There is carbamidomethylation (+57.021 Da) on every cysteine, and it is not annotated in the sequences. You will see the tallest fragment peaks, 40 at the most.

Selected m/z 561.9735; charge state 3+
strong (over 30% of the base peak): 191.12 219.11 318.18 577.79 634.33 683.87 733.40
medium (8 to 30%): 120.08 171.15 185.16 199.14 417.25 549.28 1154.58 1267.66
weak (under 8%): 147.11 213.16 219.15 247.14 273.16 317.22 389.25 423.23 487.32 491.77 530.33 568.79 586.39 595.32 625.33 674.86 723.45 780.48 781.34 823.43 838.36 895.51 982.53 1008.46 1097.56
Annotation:
* 147.11 = y1
* 317.22 = y3
* 487.32 = y5
* 586.39 = y6
* 723.45 = y7
* 780.48 = y8
* 982.53 = y10
* 491.77 = y10^2
* 1097.56 = y11
* 549.28 = y11^2
* 1154.58 = y12
* 577.79 = y12^2
* 1267.66 = y13
* 634.33 = y13^2
* 683.87 = y14^2
* 733.40 = y15^2
* 219.11 = b2
* 318.18 = b3
* 417.25 = b4
* 530.33 = b5
* 568.79 = y12-H2O^2
* 625.33 = y13-H2O^2
* 674.86 = y14-H2O^2
* 191.12 = a2
* 389.25 = a4
* 171.15 = internal VV-CO
* 185.16 = internal VI-CO
* 199.14 = internal VV
* 213.16 = internal VI
* 219.15 = internal FV-CO
* 247.14 = internal FV
* 120.08 = imm F
Candidate: AFVVIGDSDGHVGLGIK
Confidence: 0.99
Modifications: none; Elemental formula: C76H122N20O23; Monoisotopic mass: 1682.8992 Da; Bond coverage: 12 of 16; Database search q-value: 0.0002; Source protein: Small ribosomal subunit protein uS5 (rps2, O74892); Taxon: Schizosaccharomyces pombe; Precursor neutral mass: 1682.899 Da; Order taken from the database: A1-F2, S8-D9, G13-L14, G15-I16

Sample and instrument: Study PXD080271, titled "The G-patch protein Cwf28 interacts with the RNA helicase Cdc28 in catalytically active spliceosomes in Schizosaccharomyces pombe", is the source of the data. The analysed material came from Schizosaccharomyces pombe. The peptides result from digestion with trypsin. Acquisition details: instrument LTQ Orbitrap Elite, fragmentation HCD.